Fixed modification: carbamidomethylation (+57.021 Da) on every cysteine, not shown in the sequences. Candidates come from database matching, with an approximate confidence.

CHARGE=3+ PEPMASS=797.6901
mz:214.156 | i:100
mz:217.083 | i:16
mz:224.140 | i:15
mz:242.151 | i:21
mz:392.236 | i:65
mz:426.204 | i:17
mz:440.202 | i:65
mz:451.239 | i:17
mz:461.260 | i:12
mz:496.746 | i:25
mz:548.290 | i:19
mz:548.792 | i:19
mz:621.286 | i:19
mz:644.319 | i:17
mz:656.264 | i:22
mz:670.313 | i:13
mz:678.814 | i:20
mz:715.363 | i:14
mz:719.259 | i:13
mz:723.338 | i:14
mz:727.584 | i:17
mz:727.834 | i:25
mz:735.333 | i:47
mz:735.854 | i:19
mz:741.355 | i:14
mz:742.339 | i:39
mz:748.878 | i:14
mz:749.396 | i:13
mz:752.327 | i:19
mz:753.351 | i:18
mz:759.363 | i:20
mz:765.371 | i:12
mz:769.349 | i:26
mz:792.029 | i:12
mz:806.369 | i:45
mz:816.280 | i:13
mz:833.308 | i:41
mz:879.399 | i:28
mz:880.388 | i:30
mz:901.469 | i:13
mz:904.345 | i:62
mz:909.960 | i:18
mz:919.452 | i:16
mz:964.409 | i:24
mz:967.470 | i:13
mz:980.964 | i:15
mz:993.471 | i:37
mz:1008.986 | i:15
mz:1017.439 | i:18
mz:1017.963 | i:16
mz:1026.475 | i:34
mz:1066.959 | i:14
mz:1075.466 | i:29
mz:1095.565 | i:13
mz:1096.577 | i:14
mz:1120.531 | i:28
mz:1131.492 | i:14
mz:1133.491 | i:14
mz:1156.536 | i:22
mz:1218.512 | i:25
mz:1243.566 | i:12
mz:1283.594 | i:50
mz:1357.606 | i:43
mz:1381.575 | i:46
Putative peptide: QISESTNHIYSNLANCS(ph)PNR(+6)
Probability: 99%
Close rivals: none close
Modifications: phosphorylation on S17 and a heavy SILAC label on R20
Molecular formula: C88[13C]6H150N31O38PS
Bond coverage: 9 of 19
Protein's organism: Homo sapiens
Observed mass: 2390.048 Da
Order not fixed by the main ion series: Q1-I2, S3-I9, C16-S17, P18-R20
Peak annotations:
* 392.236 = y3
* 719.259 = y5
* 833.308 = y6
* 904.345 = y7
* 1017.439 = y8
* 1131.492 = y9
* 1218.512 = y10
* 1381.575 = y11
* 1075.466 = y18²⁺
* 242.151 = b2
* 461.260 = y4-H3PO4
* 621.286 = y5-H3PO4
* 735.333 = y6-H3PO4
* 816.280 = y6-NH3
* 806.369 = y7-H3PO4
* 919.452 = y8-H3PO4
* 1120.531 = y10-H3PO4
* 1283.594 = y11-H3PO4
* 1026.475 = y18-H3PO4²⁺
* 1066.959 = y18-NH3²⁺
* 224.140 = b2-H2O
* 742.339 = b7-H2O
* 879.399 = b8-H2O
* 880.388 = b8-NH3
* 440.202 = b8-H2O²⁺
* 993.471 = b9-NH3
* 496.746 = b9-H2O²⁺
* 1156.536 = b10-NH3
* 1243.566 = b11-NH3
* 1357.606 = b12-NH3
* 678.814 = b12-H2O²⁺
* 735.854 = b13-NH3²⁺
* 214.156 = a2
* 792.029 = precursor-NH3³⁺
* 217.083 = int. SE

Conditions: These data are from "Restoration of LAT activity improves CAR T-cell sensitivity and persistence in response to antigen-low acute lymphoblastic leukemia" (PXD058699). The sample material stems from Homo sapiens. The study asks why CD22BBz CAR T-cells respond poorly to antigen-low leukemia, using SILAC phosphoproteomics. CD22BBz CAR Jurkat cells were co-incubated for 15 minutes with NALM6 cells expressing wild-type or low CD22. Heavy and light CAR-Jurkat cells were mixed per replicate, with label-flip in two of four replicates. SDS/TCEP lysis, SP3 digestion with Lys-C/trypsin, TiO2 then Fe-NTA phosphopeptide enrichment, high-pH C18 fractionation into 12 concatenated fractions; SILAC (light/medium/heavy) analysed on Q Exactive HF-X. The sample: strain: Jurkat (CD22BBz CAR clone) co-incubated with NALM6; material: cells; time: 15 min co-incubation; extract: phosphopeptides (TiO2 and Fe-NTA enrichment); fraction: high pH fraction 6. Digestion protease: trypsin. Fragmentation: HCD; instrument: Q Exactive HF-X.